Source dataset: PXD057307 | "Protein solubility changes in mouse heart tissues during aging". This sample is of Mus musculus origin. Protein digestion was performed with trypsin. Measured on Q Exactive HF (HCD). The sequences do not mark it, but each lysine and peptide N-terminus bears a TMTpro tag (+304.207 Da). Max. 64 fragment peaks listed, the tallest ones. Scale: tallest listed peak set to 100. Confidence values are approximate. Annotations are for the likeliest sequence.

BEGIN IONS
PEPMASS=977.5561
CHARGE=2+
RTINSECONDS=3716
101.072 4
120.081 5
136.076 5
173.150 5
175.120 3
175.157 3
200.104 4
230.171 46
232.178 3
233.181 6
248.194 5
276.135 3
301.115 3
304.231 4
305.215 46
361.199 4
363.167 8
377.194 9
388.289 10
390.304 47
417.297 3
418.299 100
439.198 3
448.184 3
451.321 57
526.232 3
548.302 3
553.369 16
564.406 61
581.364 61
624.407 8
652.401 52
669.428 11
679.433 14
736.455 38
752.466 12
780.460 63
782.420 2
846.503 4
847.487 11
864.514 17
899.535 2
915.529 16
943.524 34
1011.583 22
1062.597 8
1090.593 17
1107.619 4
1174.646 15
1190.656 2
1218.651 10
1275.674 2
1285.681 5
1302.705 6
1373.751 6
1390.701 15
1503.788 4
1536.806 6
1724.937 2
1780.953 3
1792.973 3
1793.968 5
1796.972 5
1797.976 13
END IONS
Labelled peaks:
| m/z | ion |
|---|---|
| 451.321 | y1 |
| 564.406 | y2 |
| 679.433 | y3 |
| 736.455 | y4 |
| 864.514 | y5 |
| 1011.583 | y6 |
| 1174.646 | y7 |
| 1302.705 | y8 |
| 1373.751 | y9 |
| 1536.806 | y10 |
| 418.299 | b1 |
| 581.364 | b2 |
| 652.401 | b3 |
| 780.460 | b4 |
| 943.524 | b5 |
| 1090.593 | b6 |
| 1218.651 | b7 |
| 1275.674 | b8 |
| 1390.701 | b9 |
| 1503.788 | b10 |
| 846.503 | y5-H2O |
| 847.487 | y5-NH3 |
| 1285.681 | y8-NH3 |
| 390.304 | a1 |
| 553.369 | a2 |
| 624.407 | a3 |
| 752.466 | a4 |
| 915.529 | a5 |
| 1062.597 | a6 |
| 1190.656 | a7 |
| 200.104 | int AQ |
| 276.135 | int FQ |
| 301.115 | int QGD |
| 363.167 | int YAQ |
| 439.198 | int QYF |
| 448.184 | int FQGD |
| 526.232 | int YAQY |
| 101.072 | Q immonium |
| 120.081 | F immonium |
| 136.076 | Y immonium |
| 305.215 | whole tag |
Matches:
* LYAQYFQGDLK | secure, 99%
Modified residues: only the fixed ones
Chemical formula: C80[13C]14H142N16[15N]4O24
Mass error: +6.1 ppm
Share of listed intensity explained: 84%
Bonds covered: 10 of 10
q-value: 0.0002
Taxon: Mus musculus